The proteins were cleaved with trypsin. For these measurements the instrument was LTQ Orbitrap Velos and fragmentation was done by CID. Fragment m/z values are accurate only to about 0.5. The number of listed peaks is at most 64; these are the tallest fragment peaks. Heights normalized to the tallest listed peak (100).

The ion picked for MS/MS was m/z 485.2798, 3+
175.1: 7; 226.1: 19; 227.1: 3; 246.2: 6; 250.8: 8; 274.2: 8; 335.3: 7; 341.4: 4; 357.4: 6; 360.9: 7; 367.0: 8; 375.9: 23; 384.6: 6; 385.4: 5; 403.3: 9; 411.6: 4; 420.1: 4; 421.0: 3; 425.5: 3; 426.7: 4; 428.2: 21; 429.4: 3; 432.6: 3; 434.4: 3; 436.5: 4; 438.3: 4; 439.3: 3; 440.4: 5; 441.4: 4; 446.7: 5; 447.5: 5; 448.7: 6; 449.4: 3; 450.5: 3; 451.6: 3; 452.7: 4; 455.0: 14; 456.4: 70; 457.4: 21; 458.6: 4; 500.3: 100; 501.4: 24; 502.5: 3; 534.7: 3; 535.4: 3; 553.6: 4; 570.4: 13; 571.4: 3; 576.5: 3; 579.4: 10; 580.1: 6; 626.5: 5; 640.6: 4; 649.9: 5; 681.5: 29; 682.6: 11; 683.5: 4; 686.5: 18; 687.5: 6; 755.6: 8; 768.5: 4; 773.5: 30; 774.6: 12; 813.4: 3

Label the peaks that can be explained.
175.1: y1 +R | 403.3: y3 +VE | 500.3: y4 +P | 250.8: y4^2 | 686.5: y5 +W | 773.5: y6 +S | 357.4: b3 +RLS | 456.4: b4 +V | 553.6: b5 +P | 681.5: b6 +K | 768.5: b7 +S | 535.4: b5-H2O | 375.9: b7-H2O^2 | 457.4: b4 13C | 501.4: y4 13C | 682.6: b6 13C | 687.5: y5 13C | 774.6: y6 13C

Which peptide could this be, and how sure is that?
{"RLSVPKSWPVER": 0.99}